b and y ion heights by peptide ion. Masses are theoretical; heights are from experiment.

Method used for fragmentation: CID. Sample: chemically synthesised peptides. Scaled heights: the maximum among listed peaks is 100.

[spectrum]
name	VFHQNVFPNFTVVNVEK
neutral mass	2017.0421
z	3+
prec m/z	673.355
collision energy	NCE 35
#ProductMz	I	annotation
245.137	1	y4^2
276.155	1	y2
313.656	2	b5^2
344.205	1	y6^2
363.190	2	b6^2
375.224	2	y3
384.203	2	b3
394.729	2	y7^2
436.724	6	b7^2
468.263	4	y8^2
485.251	3	b8^2
489.267	7	y4
512.262	2	b4
525.285	3	y9^2
542.272	9	b9^2
573.811	100	y10^2
588.335	25	y5
615.806	19	b10^2
626.305	5	b5
647.346	28	y11^2
666.330	1	b11^2
687.404	14	y6
696.880	3	y12^2
715.864	9	b12^2
725.373	16	b6
753.901	3	y13^2
765.399	6	b13^2
788.451	24	y7
817.930	5	y14^2
822.420	7	b14^2
871.954	4	b15^2
872.441	53	b7
886.460	4	y15^2
935.520	8	y8
936.476	11	b16^2
959.994	2	y16^2
1049.563	4	y9
1083.537	3	b9
1146.615	14	y10
1230.605	1	b10

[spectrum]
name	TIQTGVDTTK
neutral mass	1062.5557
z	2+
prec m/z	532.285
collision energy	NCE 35
#ProductMz	I	annotation
215.139	30	b2
248.160	1	y2
343.198	16	b3
349.208	6	y3
425.219	81	y8^2
444.245	11	b4
464.235	19	y4
481.761	3	y9^2
501.267	7	b5
563.304	6	y5
600.335	6	b6
620.325	23	y6
715.362	3	b7
721.373	43	y7
816.410	2	b8
849.431	100	y8
917.457	3	b9

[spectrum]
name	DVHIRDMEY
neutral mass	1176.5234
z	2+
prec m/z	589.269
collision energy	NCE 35
#ProductMz	I	annotation
182.081	55	y1
215.103	6	b2
311.124	4	y2
352.162	17	b3
357.150	6	y5^2
368.690	6	b6^2
434.211	8	b7^2
442.164	8	y3
465.246	8	b4
482.221	100	y7^2
498.732	83	b8^2
531.755	26	y8^2
557.191	6	y4
621.347	11	b5
713.292	23	y5
736.374	8	b6
826.376	19	y6
867.414	13	b7
963.435	17	y7
996.457	15	b8

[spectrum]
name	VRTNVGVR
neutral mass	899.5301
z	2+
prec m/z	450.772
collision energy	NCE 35
#ProductMz	I	annotation
175.119	64	y1
215.642	3	y4^2
256.177	20	b2
274.187	9	y2
285.672	1	b5^2
314.182	13	b6^2
323.188	1	y6^2
331.209	24	y3
357.224	7	b3
363.716	4	b7^2
401.238	15	y7^2
430.277	47	y4
471.267	12	b4
544.320	23	y5
570.336	21	b5
627.357	51	b6
645.368	100	y6
726.426	92	b7

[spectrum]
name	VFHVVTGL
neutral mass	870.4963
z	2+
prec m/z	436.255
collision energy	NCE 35
#ProductMz	I	annotation
132.102	15	y1
189.123	54	y2
247.144	3	b2
290.171	68	y3
291.674	14	b5^2
313.187	1	y6^2
342.197	3	b6^2
370.708	7	b7^2
384.203	11	b3
389.239	9	y4
483.271	24	b4
488.308	6	y5
582.340	100	b5
625.367	6	y6
683.388	76	b6
740.409	39	b7
772.435	3	y7

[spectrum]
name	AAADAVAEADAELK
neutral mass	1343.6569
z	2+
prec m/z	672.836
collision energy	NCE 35
#ProductMz	I	annotation
214.119	3	b3
260.197	5	y2
329.146	4	b4
389.239	6	y3
400.183	10	b5
460.277	6	y4
499.251	7	b6
566.280	2	y11^2
570.288	40	b7
575.304	15	y5
601.799	11	y12^2
637.317	2	y13^2
699.331	2	b8
770.368	10	b9
775.383	100	y7
885.395	6	b10
945.489	19	y9
956.432	8	b11
1085.475	8	b12
1131.553	7	y11
1198.559	8	b13
1202.590	3	y12

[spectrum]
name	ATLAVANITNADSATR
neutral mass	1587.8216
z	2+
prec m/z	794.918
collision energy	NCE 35
#ProductMz	I	annotation
276.167	5	y2
286.176	2	b3
347.204	5	y3
357.213	7	b4
434.236	15	y4
456.282	10	b5
527.319	9	b6
549.263	19	y5
616.815	2	y12^2
620.300	16	y6
641.362	5	b7
652.334	5	y13^2
708.876	5	y14^2
734.343	33	y7
754.446	37	b8
835.390	100	y8
855.493	12	b9
948.474	21	y9
969.536	7	b10
1040.573	15	b11
1062.517	48	y10
1133.555	55	y11
1155.600	10	b12
1232.623	14	y12
1242.632	4	b13
1303.660	3	y13
1313.670	6	b14
1414.717	4	b15

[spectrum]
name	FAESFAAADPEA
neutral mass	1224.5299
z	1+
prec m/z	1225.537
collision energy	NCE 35
#ProductMz	I	annotation
573.251	3	y6
582.256	4	b5
644.289	6	y7
653.293	11	b6
724.330	25	b7
791.357	5	y8
795.367	35	b8
878.389	2	y9
910.394	100	b9
1007.432	7	y10
1136.490	52	b11

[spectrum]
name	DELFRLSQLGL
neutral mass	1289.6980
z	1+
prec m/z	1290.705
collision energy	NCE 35
#ProductMz	I	annotation
661.330	5	b5
774.414	1	b6
786.483	2	y7
861.446	1	b7
933.552	6	y8
989.505	3	b8
1046.636	36	y9
1102.589	3	b9
1159.611	7	b10
1175.678	100	y10

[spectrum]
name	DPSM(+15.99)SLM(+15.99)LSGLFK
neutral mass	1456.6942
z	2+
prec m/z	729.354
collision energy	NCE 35
#ProductMz	I	annotation
213.087	1	b2
294.181	22	y2
300.119	8	b3
332.705	2	y6^2
407.265	6	y3
447.154	14	b4
464.287	38	y4
534.186	13	b5
551.319	45	y5
579.799	13	y10^2
623.315	55	y11^2
647.271	20	b6
664.403	38	y6
671.841	62	y12^2
794.306	19	b7
811.438	50	y7
907.390	29	b8
924.522	35	y8
994.422	24	b9
1011.554	100	y9
1051.443	7	b10
1158.590	28	y10
1164.527	32	b11
1245.622	16	y11
1311.596	20	b12